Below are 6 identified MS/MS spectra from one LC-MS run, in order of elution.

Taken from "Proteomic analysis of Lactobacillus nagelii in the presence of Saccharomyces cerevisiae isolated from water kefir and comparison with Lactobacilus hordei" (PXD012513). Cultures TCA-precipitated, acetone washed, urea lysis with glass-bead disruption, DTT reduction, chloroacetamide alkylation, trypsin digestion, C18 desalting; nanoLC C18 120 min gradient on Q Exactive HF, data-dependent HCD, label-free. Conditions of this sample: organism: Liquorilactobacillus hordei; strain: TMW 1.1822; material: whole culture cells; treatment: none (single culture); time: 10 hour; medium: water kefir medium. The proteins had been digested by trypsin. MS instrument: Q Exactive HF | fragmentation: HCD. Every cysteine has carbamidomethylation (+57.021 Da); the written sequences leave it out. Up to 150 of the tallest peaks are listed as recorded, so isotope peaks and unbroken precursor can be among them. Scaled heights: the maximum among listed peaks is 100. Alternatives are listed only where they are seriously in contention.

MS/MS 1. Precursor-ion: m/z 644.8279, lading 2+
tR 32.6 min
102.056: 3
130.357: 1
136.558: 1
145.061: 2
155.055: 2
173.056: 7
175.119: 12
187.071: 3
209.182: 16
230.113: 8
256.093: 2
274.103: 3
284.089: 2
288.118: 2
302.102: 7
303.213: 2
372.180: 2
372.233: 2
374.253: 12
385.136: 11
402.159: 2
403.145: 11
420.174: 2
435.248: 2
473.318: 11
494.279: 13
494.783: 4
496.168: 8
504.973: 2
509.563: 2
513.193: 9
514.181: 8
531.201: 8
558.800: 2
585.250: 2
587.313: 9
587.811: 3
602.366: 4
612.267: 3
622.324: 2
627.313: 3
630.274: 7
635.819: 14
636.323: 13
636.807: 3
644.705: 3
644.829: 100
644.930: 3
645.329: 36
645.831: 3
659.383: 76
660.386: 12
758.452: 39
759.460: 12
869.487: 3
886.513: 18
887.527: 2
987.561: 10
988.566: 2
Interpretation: EASDQTINALAR [0.90]
Labelled peaks:
* 644.829 = parent++
* 758.452 = y7+
* 645.329 = parent++ iso1
* 886.513 = y8+
* 635.819 = parent-H2O++
* 636.323 = parent-H2O++ iso1
* 175.119 = y1+
* 759.460 = y7+ iso1
* 385.136 = b4-H2O+
* 403.145 = b4+
* 513.193 = b5-H2O+
* 514.181 = b5-NH3+
* 531.201 = b5+
* 274.103 = internal-ASD
* 869.487 = y8-NH3+
* 645.831 = parent++ iso2
* 102.056 = a1+
* 435.248 = y8-NH3++
* 256.093 = internal-ASD-H2O
* 402.159 = internal-ASDQ
* 288.118 = b3+

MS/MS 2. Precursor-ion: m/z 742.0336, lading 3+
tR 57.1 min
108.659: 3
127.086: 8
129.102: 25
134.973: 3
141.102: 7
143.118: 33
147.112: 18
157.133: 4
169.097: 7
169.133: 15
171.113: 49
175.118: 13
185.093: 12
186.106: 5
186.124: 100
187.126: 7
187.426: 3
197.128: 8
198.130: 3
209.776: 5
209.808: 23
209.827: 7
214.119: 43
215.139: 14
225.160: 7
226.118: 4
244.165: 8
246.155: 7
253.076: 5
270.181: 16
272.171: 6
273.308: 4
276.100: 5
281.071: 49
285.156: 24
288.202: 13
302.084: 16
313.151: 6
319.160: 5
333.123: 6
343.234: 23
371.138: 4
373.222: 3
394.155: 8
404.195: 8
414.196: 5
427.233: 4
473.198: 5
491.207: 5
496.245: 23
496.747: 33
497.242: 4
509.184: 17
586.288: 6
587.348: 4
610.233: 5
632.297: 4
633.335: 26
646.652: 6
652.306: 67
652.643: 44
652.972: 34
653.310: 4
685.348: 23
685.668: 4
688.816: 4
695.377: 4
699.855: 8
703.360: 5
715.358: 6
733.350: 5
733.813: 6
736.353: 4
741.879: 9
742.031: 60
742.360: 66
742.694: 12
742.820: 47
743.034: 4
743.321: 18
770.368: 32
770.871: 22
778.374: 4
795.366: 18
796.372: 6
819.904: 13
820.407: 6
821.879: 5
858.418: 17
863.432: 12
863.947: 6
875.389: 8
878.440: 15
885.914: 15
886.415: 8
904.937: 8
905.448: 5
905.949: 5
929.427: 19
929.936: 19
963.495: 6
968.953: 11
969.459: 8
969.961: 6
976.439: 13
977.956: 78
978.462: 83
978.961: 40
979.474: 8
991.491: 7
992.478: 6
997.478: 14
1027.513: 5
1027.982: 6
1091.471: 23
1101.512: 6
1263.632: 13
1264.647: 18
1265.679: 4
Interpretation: GIVPSGASTGEHEAVELRDGDK [0.90]
Labelled peaks:
* 978.462 = y19++ iso1
* 977.956 = y19++
* 652.306 = y19+++
* 742.360 = parent+++ iso1
* 742.031 = parent+++
* 171.113 = b2+
* 652.643 = y19+++ iso1
* 978.961 = y19++ iso2
* 652.972 = y19+++ iso2
* 143.118 = a2+
* 129.102 = y1-H2O+
* 929.427 = y18++
* 929.936 = y18++ iso1
* 147.112 = y1+
* 270.181 = b3+
* 885.914 = y17++
* 742.694 = parent+++ iso2
* 968.953 = y19-H2O++
* 886.415 = y17++ iso1
* 969.459 = y19-H2O++ iso1
* 313.151 = internal-PSGA
* 969.961 = y19-H2O++ iso2
* 821.879 = y15++
* 319.160 = y3+
* 743.034 = parent+++ iso3
* 778.374 = y14++
* 653.310 = y19+++ iso3
* 736.353 = parent-NH3+++

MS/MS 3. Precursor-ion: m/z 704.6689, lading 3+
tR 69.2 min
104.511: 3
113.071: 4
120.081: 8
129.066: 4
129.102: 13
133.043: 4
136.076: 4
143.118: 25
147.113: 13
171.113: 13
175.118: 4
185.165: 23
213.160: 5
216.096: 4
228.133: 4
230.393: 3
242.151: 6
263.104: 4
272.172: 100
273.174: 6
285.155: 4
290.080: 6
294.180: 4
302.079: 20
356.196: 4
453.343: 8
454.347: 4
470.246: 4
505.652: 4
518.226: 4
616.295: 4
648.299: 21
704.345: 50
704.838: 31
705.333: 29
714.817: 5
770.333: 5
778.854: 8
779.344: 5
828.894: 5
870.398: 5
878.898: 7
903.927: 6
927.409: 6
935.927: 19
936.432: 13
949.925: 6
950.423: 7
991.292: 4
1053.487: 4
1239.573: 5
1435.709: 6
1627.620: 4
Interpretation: AGINTVQELTNKSEADM(+15.99)M(+15.99)K [0.90]
Labelled peaks:
* 935.927 = y16++
* 147.113 = y1+
* 129.102 = y1-H2O+
* 936.432 = y16++ iso1
* 778.854 = y13++
* 878.898 = y15++
* 927.409 = y16-NH3++
* 903.927 = y16-CH4SO++
* 242.151 = b3+
* 714.817 = y12++
* 770.333 = y13-NH3++
* 870.398 = y15-NH3++
* 129.066 = b2+
* 356.196 = b4+

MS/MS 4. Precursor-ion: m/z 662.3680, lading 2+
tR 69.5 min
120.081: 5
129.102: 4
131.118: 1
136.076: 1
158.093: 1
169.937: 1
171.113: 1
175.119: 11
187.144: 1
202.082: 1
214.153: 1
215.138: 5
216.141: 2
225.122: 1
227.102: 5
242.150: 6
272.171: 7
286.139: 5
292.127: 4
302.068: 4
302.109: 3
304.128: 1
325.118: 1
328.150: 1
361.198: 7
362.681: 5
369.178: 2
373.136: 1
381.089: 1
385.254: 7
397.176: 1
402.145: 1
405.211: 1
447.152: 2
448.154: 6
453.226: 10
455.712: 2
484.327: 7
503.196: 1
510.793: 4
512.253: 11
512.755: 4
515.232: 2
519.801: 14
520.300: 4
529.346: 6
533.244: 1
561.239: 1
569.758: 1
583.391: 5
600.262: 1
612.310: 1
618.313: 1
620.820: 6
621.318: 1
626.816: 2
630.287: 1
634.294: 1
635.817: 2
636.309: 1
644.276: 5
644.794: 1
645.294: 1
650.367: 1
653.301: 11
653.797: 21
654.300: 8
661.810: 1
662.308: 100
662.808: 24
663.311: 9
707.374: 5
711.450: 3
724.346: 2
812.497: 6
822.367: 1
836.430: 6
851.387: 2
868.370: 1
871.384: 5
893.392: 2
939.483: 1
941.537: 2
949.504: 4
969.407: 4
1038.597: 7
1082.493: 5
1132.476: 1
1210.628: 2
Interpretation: LGDPETQVVLPR [0.99]
Labelled peaks:
* 519.801 = y9++
* 175.119 = y1+
* 272.171 = y2+
* 385.254 = y3+
* 484.327 = y4+
* 1038.597 = y9+
* 812.497 = y7+
* 583.391 = y5+
* 286.139 = b3+
* 510.793 = y9-H2O++
* 520.300 = y9++ iso1
* 711.450 = y6+
* 941.537 = y8+
* 1210.628 = y11+
* 171.113 = b2+
* 158.093 = y1-NH3+
* 328.150 = internal-PET
* 939.483 = b9+

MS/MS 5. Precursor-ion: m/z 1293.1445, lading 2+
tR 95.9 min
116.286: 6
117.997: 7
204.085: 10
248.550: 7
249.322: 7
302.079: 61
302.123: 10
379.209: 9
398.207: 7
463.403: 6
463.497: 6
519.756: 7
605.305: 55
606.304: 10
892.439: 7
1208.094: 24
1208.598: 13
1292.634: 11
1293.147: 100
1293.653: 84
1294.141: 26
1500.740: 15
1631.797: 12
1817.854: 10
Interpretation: GLPATQTVWMSHGDLVTSVPEGFR [0.90]
Labelled peaks:
* 1293.147 = parent++
* 1293.653 = parent++ iso1
* 605.305 = y5+
* 1208.094 = y22++
* 1500.740 = y14+
* 1208.598 = y22++ iso1
* 1631.797 = y15+
* 1817.854 = y16+
* 606.304 = y5+ iso1
* 379.209 = y3+
* 892.439 = y8+
* 398.207 = internal-PATQ

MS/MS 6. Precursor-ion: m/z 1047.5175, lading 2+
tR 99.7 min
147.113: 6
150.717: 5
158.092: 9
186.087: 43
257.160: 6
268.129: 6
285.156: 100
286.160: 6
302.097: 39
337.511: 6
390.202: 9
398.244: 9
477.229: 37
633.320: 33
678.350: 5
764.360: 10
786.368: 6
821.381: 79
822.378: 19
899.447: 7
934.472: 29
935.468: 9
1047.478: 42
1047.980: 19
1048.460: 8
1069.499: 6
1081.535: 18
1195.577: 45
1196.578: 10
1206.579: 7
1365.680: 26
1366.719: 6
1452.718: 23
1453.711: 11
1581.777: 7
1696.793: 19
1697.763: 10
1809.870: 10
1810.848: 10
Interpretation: NAVLDESGINFIGMGVSGGEK [0.90]
Labelled peaks:
* 285.156 = b3+
* 821.381 = y9+
* 1195.577 = y12+
* 186.087 = b2+
* 477.229 = y5+
* 633.320 = y7+
* 934.472 = y10+
* 1365.680 = y14+
* 1452.718 = y15+
* 822.378 = y9+ iso1
* 1696.793 = y17+
* 1081.535 = y11+
* 1453.711 = y15+ iso1
* 764.360 = y8+
* 1809.870 = y18+
* 1196.578 = y12+ iso1
* 158.092 = a2+
* 935.468 = y10+ iso1
* 398.244 = b4+
* 390.202 = y4+
* 899.447 = b9+
* 147.113 = y1+
* 268.129 = b3-NH3+
* 257.160 = a3+
* 286.160 = b3+ iso1
* 786.368 = b8+